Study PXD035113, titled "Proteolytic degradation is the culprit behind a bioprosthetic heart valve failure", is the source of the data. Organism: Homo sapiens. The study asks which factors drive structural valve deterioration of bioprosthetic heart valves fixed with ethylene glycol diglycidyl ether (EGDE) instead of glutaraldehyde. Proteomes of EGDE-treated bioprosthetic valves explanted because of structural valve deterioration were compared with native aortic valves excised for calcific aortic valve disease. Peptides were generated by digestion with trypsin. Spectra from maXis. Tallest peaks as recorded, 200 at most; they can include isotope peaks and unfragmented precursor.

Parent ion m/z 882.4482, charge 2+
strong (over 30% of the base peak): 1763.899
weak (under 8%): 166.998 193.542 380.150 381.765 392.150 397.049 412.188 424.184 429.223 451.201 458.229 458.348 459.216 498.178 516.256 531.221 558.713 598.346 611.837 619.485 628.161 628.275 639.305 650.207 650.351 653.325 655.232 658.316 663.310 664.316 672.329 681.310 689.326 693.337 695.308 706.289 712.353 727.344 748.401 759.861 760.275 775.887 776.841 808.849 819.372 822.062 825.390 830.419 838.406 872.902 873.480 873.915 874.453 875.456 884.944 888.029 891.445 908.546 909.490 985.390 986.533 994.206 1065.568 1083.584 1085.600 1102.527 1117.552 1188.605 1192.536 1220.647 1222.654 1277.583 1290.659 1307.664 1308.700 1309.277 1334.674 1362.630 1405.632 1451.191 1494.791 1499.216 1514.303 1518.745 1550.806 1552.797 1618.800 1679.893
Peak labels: y_8 at 986.533, y_9 at 1083.584, y_10 at 1220.647, y_11 at 1307.664, y_13 at 1550.806, y_13 2+ at 775.887, b_6 at 681.310, b_8 at 891.445, b_12 at 1405.632, b_13 2+ at 759.861, y_9-H2O at 1065.568, y_11-NH3 at 1290.659, b_6-H2O at 663.310, b_6-H2O isotope at 664.316
Candidates:
1. [+57.0215]-GVGWSHPLPQC[+57.0215]EIVK 35%